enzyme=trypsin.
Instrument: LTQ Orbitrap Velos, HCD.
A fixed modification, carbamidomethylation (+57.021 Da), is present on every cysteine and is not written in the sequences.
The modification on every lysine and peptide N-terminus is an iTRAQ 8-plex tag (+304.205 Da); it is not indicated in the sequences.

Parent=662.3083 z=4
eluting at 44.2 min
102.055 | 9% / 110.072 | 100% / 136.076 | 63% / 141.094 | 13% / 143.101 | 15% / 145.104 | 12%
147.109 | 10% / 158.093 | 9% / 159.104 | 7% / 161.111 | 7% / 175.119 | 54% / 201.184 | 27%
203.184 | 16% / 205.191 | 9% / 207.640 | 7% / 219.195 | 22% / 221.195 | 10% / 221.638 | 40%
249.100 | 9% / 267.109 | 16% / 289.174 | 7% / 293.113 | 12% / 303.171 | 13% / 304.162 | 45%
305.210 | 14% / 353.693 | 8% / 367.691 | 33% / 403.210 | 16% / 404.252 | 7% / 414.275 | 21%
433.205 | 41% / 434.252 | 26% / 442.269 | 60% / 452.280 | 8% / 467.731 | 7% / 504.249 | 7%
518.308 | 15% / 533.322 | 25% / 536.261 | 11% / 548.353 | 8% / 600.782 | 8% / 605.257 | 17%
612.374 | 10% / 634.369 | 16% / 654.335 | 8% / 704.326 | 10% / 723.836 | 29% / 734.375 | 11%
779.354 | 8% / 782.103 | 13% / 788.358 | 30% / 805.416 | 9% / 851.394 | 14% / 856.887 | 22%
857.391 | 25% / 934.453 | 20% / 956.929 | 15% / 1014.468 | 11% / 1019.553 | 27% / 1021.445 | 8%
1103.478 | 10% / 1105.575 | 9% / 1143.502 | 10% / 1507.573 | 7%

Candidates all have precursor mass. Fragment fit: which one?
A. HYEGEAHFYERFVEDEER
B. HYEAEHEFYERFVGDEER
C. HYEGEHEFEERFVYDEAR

The peptide is HYEAEHEFYERFVGDEER (B). In terms of matched b and y ions, the counts are 10 for A, 23 for B and 8 for C.

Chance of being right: 99%
Fragment matches: 110.072 (imm(H)), 136.076 (imm(Y)), 442.269 (b1), 175.119 (y1), 304.162 (y2), 433.205 (y3), 221.638 (b1++), 367.691 (b3++), 788.358 (y12++), 723.836 (y11++), 857.391 (y13++ iso1), 856.887 (y13++), 414.275 (a1), 934.453 (b5), 605.257 (y5), 403.210 (b4++), 267.109 (internal EH), 956.929 (y15++), 305.210 (cleaved tag), 851.394 (y7), 303.171 (b2++), 293.113 (internal YE), 536.261 (b6++), 734.375 (b3), 704.326 (y6), 805.416 (b4), 102.055 (imm(E)), 158.093 (y1-NH3), 249.100 (internal EH-H2O), 600.782 (b7++), 779.354 (y12-H2O++), 1021.445 (y16++), 467.731 (b5++), 504.249 (y8++)